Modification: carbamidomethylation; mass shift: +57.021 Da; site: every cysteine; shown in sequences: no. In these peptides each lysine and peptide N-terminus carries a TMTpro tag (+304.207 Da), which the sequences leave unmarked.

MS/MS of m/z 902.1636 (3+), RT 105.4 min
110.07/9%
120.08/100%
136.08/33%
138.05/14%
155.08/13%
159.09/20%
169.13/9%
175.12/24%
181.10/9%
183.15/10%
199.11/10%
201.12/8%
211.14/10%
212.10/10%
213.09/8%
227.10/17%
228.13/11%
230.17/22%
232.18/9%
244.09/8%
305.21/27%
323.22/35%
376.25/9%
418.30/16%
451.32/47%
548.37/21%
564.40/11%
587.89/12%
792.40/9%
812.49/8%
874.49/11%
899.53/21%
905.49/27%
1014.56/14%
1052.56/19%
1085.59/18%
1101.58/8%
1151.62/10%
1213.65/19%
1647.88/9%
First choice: SIDN[Deamidated]GIFVQLVQAN[Deamidated]SPASLVGLR
Probability correct: 85%
Mods: deamidation on N4 and deamidation on N14
Elemental formula: C114[13C]7H199N29[15N]2O38
Monoisotopic mass: 2703.4768 Da
Mass error: -2.9 ppm
Species: Homo sapiens
Stretches of unproven order: S1-G5, Q9-V11, P16-L22
Peak assignments:
* 175.12 = y1 +R
* 812.49 = y8
* 899.53 = y9 +S
* 1014.56 = y10 +N[Deamidated]
* 1085.59 = y11 +A
* 1213.65 = y12 +Q
* 792.40 = b5
* 905.49 = b6 +I
* 1052.56 = b7 +F
* 1151.62 = b8 +V
* 120.08 = F immonium
* 305.21 = whole tag

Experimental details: Source organism: Homo sapiens. Digestion protease: trypsin. Note that the data were acquired on Orbitrap Exploris 480 with HCD fragmentation.